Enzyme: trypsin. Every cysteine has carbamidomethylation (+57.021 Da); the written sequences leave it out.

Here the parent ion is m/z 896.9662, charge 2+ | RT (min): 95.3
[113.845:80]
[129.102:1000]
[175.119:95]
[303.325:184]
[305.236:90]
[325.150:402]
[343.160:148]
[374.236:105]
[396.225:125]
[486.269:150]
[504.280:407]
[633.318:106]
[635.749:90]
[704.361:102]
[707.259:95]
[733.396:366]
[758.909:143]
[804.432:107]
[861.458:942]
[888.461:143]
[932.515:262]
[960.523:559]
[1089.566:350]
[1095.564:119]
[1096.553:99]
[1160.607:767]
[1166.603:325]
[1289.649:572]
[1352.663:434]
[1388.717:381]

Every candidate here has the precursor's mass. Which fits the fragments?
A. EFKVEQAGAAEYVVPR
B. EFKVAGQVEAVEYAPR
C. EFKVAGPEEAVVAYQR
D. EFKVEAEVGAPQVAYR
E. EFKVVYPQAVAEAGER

Candidate D, EFKVEAEVGAPQVAYR. b and y ions with a match: 7 for A, 5 for B, 5 for C, 13 for D and 5 for E.

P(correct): 99%
Peak assignments:
y8	861.458
y11	1160.607
y12	1289.649
y9	960.523
b4	504.280
y13	1388.717
y6	733.396
y10	1089.566
b4-H2O	486.269
parent-NH3++	888.461
y14++	758.909
internal APQV	396.225
y7	804.432
b5	633.318
b6	704.361
y1	175.119